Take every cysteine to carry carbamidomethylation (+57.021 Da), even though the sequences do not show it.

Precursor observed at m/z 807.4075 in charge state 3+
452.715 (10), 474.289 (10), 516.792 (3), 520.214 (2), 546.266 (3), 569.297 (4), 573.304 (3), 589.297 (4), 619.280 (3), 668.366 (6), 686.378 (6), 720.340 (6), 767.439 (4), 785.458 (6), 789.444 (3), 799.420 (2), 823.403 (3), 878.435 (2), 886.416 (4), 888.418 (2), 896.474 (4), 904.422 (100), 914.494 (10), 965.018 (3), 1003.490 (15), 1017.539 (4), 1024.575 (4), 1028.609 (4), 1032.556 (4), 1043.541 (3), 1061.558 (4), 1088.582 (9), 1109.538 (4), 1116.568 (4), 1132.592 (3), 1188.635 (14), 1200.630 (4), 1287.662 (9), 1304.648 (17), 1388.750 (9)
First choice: LGSEVTVVEFAGDIVPSMDGEIR, probable, 90%
Modifications: none
Molecular formula: C105H170N26O37S
Mass error: +2.7 ppm
Share of listed intensity explained: 65%
Organism: Arabidopsis thaliana
Order not fixed by the main ion series: L1-V7, V8-E9, G12-D13, P16-S17, D19-R23
Annotated peaks:
904.422 y8+
1304.648 b13+
1003.490 y9+
452.715 y8++
914.494 b9+
668.366 b7-H2O+
720.340 y6+
686.378 b7+
1061.558 b10+
1116.568 y10+
767.439 b8-H2O+
589.297 y5+
569.297 b6-H2O+
896.474 b9-H2O+
886.416 y8-H2O+
1132.592 b11+
1043.541 b10-H2O+

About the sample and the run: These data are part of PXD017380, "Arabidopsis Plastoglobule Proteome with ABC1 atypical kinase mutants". Sample organism: Arabidopsis thaliana. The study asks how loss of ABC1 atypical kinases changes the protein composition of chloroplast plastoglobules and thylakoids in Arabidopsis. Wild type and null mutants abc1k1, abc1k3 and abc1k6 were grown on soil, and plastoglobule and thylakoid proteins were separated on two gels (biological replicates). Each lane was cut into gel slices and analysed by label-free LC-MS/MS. Experimental condition: strain: Col-0; time: 2.5 weeks growth; medium: soil, 16 hour photoperiod. Enzymatic digestion was performed using trypsin. Measured on Q Exactive.